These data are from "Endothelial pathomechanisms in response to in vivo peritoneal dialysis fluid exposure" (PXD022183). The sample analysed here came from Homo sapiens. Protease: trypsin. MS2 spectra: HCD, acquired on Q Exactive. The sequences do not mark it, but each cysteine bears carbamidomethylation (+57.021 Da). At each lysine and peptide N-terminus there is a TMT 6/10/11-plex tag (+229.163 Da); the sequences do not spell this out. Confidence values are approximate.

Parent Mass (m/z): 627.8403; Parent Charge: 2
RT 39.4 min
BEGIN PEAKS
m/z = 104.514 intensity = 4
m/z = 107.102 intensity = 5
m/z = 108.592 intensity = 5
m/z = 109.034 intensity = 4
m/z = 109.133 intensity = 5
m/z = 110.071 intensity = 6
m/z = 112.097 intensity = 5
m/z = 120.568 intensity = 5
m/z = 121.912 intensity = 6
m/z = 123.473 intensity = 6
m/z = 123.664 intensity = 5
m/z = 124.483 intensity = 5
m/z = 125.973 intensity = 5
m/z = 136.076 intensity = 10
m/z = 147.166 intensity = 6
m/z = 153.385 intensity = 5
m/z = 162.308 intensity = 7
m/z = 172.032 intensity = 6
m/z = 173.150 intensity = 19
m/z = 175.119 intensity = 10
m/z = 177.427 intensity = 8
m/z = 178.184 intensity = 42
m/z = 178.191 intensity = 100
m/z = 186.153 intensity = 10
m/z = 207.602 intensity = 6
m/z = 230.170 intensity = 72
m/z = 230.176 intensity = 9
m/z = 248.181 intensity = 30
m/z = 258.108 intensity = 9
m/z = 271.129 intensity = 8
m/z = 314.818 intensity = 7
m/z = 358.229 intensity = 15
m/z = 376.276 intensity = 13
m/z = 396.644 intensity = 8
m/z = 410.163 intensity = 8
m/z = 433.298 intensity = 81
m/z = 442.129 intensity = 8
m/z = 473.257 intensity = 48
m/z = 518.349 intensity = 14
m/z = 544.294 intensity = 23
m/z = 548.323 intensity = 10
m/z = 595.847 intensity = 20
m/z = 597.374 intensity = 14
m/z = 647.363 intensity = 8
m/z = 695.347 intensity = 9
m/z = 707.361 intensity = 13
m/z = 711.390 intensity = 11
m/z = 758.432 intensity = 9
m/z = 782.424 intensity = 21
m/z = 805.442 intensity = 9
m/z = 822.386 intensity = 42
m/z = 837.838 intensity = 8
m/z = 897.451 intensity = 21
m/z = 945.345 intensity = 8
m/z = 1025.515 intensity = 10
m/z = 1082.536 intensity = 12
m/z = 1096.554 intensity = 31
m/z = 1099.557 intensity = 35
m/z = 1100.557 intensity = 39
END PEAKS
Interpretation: QDAYDGK
P(correct): 0.99
Formula: C49[13C]8H89N11[15N]2O18
Explained intensity: 39%
Bond coverage: 6 of 6
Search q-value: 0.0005
Organism: Homo sapiens
Annotation: 376.276 y1, 433.298 y2, 548.323 y3, 711.390 y4, 782.424 y5, 897.451 y6, 358.229 b1, 473.257 b2, 544.294 b3, 707.361 b4, 822.386 b5, 136.076 immonium Y, 230.170 cleaved tag